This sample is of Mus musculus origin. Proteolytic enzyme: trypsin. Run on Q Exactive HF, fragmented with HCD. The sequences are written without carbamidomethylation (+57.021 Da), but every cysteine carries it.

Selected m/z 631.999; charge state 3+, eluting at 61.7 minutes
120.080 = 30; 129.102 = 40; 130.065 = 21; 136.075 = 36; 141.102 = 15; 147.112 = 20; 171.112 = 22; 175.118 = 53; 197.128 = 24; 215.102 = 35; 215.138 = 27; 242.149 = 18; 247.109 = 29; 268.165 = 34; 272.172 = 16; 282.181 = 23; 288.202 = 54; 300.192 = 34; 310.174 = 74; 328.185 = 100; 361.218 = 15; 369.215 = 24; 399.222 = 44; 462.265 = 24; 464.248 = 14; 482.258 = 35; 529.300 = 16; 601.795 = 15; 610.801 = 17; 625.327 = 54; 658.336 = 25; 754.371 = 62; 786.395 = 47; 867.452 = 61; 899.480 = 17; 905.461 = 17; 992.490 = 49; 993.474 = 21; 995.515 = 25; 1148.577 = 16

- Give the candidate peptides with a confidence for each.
    KAESLEQLQLEYTSVR [99%]

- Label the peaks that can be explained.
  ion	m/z
y1	175.118
y3	361.218
y4	462.265
y5	625.327
y6	754.371
y7	867.452
y8	995.515
b5	529.300
b6	658.336
b7	786.395
b8	899.480
immonium Y	136.075

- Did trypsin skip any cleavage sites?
  The number of missed sites is 1: after K1.

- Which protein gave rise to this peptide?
  CDK5 regulatory subunit-associated protein 2 (Cdk5rap2, Q8K389), residues 1494 to 1509.

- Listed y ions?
  y1, y3, y4, y5, y6, y7 and y8.